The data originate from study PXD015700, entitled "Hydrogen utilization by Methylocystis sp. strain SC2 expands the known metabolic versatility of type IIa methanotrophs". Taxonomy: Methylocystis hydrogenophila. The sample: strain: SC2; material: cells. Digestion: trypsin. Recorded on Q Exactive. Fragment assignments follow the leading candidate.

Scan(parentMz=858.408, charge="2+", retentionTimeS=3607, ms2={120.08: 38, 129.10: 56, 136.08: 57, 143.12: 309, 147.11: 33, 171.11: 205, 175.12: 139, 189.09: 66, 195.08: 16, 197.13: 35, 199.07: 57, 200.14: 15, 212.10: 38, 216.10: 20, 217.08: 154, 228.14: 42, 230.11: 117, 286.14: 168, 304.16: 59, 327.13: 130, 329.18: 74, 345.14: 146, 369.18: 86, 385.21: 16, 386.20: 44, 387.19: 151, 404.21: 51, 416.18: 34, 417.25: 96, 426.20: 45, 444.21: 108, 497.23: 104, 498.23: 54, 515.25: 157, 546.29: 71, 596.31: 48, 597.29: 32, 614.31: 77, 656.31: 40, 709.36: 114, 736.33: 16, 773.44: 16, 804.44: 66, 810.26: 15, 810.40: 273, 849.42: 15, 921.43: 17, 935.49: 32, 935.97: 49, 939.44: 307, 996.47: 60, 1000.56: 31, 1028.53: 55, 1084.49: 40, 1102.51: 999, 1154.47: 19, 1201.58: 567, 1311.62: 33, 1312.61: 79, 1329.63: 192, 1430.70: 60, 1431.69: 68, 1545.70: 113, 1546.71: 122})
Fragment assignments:
m/z 175.12: y1
m/z 304.16: y2
m/z 417.25: y3
m/z 546.29: y4
m/z 709.36: y5
m/z 810.40: y6
m/z 939.44: y7
m/z 1102.51: y8
m/z 1201.58: y9
m/z 1329.63: y10
m/z 1545.70: y12
m/z 171.11: b2
m/z 286.14: b3
m/z 387.19: b4
m/z 515.25: b5
m/z 614.31: b6
m/z 921.43: y7-H2O
m/z 1084.49: y8-H2O
m/z 1311.62: y10-H2O
m/z 1312.61: y10-NH3
m/z 656.31: y10-H2O(2+)
m/z 369.18: b4-H2O
m/z 497.23: b5-H2O
m/z 596.31: b6-H2O
m/z 597.29: b6-NH3
m/z 143.12: a2
m/z 189.09: internal-DT-CO
m/z 199.07: internal-DT-H2O
m/z 200.14: internal-QV-CO
m/z 212.10: internal-TQ-H2O
m/z 217.08: internal-DT
m/z 228.14: internal-QV
m/z 230.11: internal-TQ
m/z 327.13: internal-DTQ-H2O
m/z 329.18: internal-TQV
m/z 345.14: internal-DTQ
m/z 444.21: internal-VDTQ
m/z 136.08: imm Y
m/z 1546.71: y12+i
Peptide matches:
- AVDTQVYETYEIER (prob. 99%)
Modified residues: none
Molecular formula: C75H114N18O28
Calculated mass: 1714.8050 Da
Bond coverage: 12 of 13